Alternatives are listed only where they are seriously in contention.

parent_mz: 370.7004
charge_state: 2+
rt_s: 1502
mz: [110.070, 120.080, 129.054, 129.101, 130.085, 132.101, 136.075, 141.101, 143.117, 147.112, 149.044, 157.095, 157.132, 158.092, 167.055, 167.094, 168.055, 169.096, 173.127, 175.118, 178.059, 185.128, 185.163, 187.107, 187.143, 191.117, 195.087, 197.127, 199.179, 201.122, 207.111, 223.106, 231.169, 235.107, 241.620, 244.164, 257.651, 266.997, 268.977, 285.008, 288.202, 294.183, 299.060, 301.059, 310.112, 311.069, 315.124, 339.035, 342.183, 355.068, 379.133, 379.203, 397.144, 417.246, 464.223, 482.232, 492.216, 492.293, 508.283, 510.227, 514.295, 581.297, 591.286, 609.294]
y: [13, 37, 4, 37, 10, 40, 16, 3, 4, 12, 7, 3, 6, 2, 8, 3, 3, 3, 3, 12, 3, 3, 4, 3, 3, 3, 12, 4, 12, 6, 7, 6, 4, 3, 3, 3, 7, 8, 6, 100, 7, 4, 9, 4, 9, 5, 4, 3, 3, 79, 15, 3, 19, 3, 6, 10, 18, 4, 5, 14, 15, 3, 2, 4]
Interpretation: GHDSIVL
Confidence: probable
Modifications: none | Chemical formula: C32H53N9O11 | Intensity explained: 25% | Cleavages seen: 5 of 6 | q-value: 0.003 | Neutral mass: 739.386 Da | Order taken from the database: G1-H2
Fragment assignments: imm. H at 110.07, y1 at 132.10, a2 at 167.09, b2 at 195.09, y2 at 231.17, b3 at 310.11, b4-H2O at 379.13, b4 at 397.14, a5 at 482.23, b5-H2O at 492.22, b5 at 510.23, a6 at 581.30, b6-H2O at 591.29, b6 at 609.29

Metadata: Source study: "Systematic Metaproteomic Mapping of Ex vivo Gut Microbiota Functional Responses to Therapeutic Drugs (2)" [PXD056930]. Sample details: organism: human gut metagenome; material: feces (ex vivo cultured gut microbiota). For digestion, trypsin was used. MS instrument: Orbitrap Exploris 480 | fragmentation: HCD.